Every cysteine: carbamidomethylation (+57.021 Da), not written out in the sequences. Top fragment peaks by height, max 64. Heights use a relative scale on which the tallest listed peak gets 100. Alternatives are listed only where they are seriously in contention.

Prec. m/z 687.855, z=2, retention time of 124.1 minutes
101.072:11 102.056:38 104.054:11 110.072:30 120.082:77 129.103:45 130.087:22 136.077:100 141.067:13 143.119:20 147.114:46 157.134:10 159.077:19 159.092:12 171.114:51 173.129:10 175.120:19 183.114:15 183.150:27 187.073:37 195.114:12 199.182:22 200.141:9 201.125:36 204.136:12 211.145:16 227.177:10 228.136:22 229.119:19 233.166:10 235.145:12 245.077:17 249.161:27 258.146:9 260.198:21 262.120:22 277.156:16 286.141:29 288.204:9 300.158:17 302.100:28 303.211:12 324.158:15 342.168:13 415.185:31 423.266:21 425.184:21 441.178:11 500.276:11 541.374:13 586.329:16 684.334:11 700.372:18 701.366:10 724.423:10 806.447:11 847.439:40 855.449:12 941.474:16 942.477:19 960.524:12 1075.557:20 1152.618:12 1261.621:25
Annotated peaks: E immonium at 102.056, F immonium at 120.082, y1-H2O at 129.103, y1-NH3 at 130.087, Y immonium at 136.077, a2 at 143.119, y1 at 147.114, int. GE-CO at 159.077, b2 at 171.114, int. GE at 187.073, int. DI-CO at 201.125, int. DI at 229.119, int. ED at 245.077, int. YI-CO at 249.161, y2 at 260.198, int. FN at 262.120, int. YI at 277.156, b3 at 300.158, int. GED at 302.100, b4 at 415.185, y3 at 423.266, int. FNY at 425.184, int. NYY at 441.178, y4 at 586.329, y5 at 700.372, y6 at 847.439, y7 at 960.524, y8 at 1075.557, y10 at 1261.621
Proposed sequence: LGEDIFNYYIK
Reliability: 0.99
Mods: none
Formula: C66H95N13O19
Theoretical neutral mass: 1373.6867 Da
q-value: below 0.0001
Residues the ladder does not order: none

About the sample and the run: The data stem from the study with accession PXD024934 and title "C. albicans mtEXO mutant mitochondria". The sample comes from Candida albicans. The sample: material: isolated mitochondria; extract: FASP trypsin digest. Digestion protease: trypsin. Note that the data were acquired on LTQ Orbitrap Elite with HCD fragmentation.